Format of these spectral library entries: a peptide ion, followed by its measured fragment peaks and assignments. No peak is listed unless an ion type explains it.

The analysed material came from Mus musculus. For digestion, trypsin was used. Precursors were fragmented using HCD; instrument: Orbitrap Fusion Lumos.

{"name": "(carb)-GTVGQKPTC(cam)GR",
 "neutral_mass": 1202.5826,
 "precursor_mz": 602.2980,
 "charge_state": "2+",
 "ions": [[175.118,107,"y1"],[184.071,81,"b2-18"],[202.081,191,"b2"],[273.155,81,"a3"],[283.140,126,"b3-18"],[301.150,126,"b3"],[358.172,75,"b4"],[452.227,140,"y8^2"],[501.758,124,"y9^2"],[552.282,119,"y10^2"],[590.273,999,"y5"],[593.293,201,"precursor-18^2"],[593.787,481,"precursor-17^2"],[718.364,292,"y6"],[846.426,99,"y7"],[886.424,77,"y8-17"],[903.447,557,"y8"]]}
Reliability: 85%

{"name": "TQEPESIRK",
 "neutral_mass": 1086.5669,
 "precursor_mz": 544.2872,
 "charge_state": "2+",
 "ions": [[129.102,411,"y1-18"],[147.112,68,"y1"],[202.118,39,"a2"],[212.102,54,"b2-18"],[213.087,54,"b2-17"],[230.113,707,"b2"],[303.213,43,"y2"],[342.129,83,"b3-17"],[359.157,243,"b3"],[365.216,99,"y6^2"],[420.731,124,"y7-18^2"],[485.255,75,"y8-17^2"],[503.329,52,"y4"],[535.282,106,"precursor-18^2"],[535.779,113,"precursor-17^2"],[632.374,54,"y5"],[729.426,999,"y6"],[840.452,62,"y7-18"],[858.468,538,"y7"]]}
Reliability: 90%

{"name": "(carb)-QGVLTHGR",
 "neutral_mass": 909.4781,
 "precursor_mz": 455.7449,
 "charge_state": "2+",
 "ions": [[144.077,171,"a1"],[172.072,324,"b1"],[175.119,181,"y1"],[212.066,107,"b2-17"],[215.139,44,"internal LT"],[229.093,302,"b2"],[232.140,188,"y2"],[235.628,101,"y4^2"],[292.168,175,"y5^2"],[300.165,124,"a3"],[311.135,268,"b3-17"],[328.160,107,"b3"],[341.703,72,"y6^2"],[369.200,358,"y3"],[409.222,53,"internal LTHG"],[447.232,200,"precursor-17^2"],[470.247,722,"y4"],[565.318,40,"y5-18"],[566.300,48,"y5-17"],[583.331,999,"y5"],[682.404,145,"y6"],[739.421,848,"y7"]]}
Reliability: 85%

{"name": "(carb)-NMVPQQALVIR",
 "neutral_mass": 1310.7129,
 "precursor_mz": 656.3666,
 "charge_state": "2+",
 "ions": [[158.056,261,"b1"],[175.119,19,"y1"],[226.119,43,"internal PQ"],[261.102,119,"a2"],[272.069,24,"b2-17"],[289.097,384,"b2"],[388.166,31,"b3"],[462.783,161,"y8^2"],[699.453,54,"y6"],[827.512,38,"y7"],[924.563,999,"y8"],[1023.633,44,"y9"]]}
Reliability: 85%